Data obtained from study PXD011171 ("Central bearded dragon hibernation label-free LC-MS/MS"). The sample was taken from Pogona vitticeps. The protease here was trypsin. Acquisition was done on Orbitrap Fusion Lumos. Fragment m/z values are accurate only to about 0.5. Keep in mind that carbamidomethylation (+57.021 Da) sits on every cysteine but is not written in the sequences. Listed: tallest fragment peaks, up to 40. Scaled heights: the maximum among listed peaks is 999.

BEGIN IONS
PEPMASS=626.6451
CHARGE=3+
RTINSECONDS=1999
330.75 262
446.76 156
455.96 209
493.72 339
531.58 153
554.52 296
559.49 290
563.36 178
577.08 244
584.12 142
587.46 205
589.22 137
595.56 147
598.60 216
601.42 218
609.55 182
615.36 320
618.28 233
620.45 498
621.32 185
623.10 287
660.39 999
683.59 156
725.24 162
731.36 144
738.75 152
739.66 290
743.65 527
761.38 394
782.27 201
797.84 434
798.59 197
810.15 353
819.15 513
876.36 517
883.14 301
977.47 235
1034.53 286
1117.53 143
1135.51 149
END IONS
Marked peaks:
ion	m/z
y4	563.36
y5 +P	660.39
y5^2	330.75
y6 +T	761.38
y7 +D	876.36
y8 +T	977.47
y9 +G	1034.53
y10 +T	1135.51
y15^2	819.15
y16^2 +K	883.14
y16^3	589.22
b6	615.36
b11^2 or y10-H2O^2	559.49
b11 or y10-H2O	1117.53
Peptide: IKGKGMQTGTDTPEMQR
Assignment confidence: 0.99
Alternatives: none in contention
Modified residues: none | Chemical formula: C76H132N24O27S2 | Theoretical neutral mass: 1876.9135 Da | Error: -0.0 ppm | Intensity explained: 43% | Bond coverage: 10 of 16 | Residues whose order the peaks leave open: G3-M6, E14-R17